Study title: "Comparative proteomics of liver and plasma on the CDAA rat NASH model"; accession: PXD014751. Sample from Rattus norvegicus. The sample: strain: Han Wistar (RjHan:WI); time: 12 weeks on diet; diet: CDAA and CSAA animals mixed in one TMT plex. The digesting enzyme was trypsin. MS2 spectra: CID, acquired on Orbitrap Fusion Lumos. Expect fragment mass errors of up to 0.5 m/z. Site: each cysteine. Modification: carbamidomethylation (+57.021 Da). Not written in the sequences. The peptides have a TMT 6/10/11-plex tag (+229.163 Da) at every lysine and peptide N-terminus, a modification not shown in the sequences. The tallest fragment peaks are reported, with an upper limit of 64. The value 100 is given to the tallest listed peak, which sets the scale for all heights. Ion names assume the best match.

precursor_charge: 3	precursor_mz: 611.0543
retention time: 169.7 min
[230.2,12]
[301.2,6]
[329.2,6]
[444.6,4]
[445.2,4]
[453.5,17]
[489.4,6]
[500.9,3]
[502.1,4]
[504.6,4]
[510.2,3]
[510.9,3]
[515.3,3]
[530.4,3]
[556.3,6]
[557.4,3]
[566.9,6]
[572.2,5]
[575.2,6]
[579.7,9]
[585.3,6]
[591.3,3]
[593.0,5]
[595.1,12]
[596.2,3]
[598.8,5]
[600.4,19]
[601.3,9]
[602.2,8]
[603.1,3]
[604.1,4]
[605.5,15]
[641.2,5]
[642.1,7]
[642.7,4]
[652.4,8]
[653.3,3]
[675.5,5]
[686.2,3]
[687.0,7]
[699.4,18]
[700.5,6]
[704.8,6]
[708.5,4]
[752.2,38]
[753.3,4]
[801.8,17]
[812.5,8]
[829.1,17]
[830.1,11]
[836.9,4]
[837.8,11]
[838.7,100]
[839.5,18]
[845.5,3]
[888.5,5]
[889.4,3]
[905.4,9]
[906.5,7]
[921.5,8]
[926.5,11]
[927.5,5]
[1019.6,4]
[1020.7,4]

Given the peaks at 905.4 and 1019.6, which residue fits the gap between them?
The separation is 114.2, consistent with asparagine (N) at residue mass 114.0.

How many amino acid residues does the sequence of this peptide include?
Residues: 12.

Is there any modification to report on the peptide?
No.

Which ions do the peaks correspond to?
301.2 -> a(1); 329.2 -> b(1); 453.5 -> y(5) 2+; 566.9 -> y(7) 2+; 600.4 -> b(4); 601.3 -> b(4) iso1; 699.4 -> b(5); 700.5 -> b(5) iso1; 708.5 -> y(10) 2+; 752.2 -> y(11) 2+; 812.5 -> b(6); 829.1 -> b(11) 2+; 905.4 -> y(5); 926.5 -> b(7); 927.5 -> b(7) iso1; 1019.6 -> y(6)

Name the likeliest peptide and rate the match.
VSLAVLNPYIKR
Reliability: secure

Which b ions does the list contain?
b1, b4, b5, b6, b7 and b11.

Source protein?
ATP synthase peripheral stalk subunit OSCP, mitochondrial (Atp5po, Q06647), residues 74 to 85; number of other genes with the same peptide: 1.

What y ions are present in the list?
y5, y6, y7, y10 and y11.

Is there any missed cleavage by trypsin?
Uncut after K11; total 1.